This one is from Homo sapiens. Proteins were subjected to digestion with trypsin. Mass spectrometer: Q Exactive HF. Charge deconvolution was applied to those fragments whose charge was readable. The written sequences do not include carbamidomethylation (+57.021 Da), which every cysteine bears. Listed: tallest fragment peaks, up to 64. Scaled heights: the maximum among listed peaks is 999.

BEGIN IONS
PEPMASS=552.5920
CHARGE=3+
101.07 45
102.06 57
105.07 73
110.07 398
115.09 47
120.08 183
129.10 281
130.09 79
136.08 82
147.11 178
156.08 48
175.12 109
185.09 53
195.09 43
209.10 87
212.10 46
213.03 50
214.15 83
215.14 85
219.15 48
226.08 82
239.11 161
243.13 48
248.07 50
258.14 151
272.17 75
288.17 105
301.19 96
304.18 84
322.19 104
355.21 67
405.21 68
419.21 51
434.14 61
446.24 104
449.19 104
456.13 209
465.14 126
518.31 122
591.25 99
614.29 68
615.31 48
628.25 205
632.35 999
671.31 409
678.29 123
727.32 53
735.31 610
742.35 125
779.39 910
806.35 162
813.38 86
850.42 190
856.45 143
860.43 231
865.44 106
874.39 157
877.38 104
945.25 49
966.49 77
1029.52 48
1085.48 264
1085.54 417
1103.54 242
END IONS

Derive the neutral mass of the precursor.
Mass (neutral) 1654.754 Da, computed as (m/z − 1.00728) × 3.

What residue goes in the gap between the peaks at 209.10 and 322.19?
They sit 113.09 apart, and that matches leucine or isoleucine (L/I) (residue mass 113.08).

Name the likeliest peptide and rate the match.
#1 HALPVGGM[Oxidation]AAGSGDM[Oxidation]PR | 0.99

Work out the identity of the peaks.
110.07 is H immonium | 175.12 is y1 | 209.10 is b2 | 272.17 is y2 | 288.17 is b6(2+) | 304.18 is b3-H2O | 322.19 is b3 | 355.21 is y3-CH4SO | 419.21 is y3 | 518.31 is b5 | 591.25 is y5 | 614.29 is y6-CH4SO | 632.35 is b7 | 671.31 is y7-CH4SO | 678.29 is y6 | 735.31 is y7 | 742.35 is y8-CH4SO | 779.39 is b8 | 806.35 is y8 | 813.38 is y9-CH4SO | 850.42 is b9 | 877.38 is y9

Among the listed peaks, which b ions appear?
b2, b3, b5, b6, b7, b8 and b9.

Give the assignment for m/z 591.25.
The m/z 591.25 peak is y5, meaning the last 5 residues (GDMPR), charge 1+.

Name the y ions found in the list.
y1, y2, y3, y5, y6, y7, y8 and y9.

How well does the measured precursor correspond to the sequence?
The calculated m/z is 552.5925, so the error is -0.8 ppm.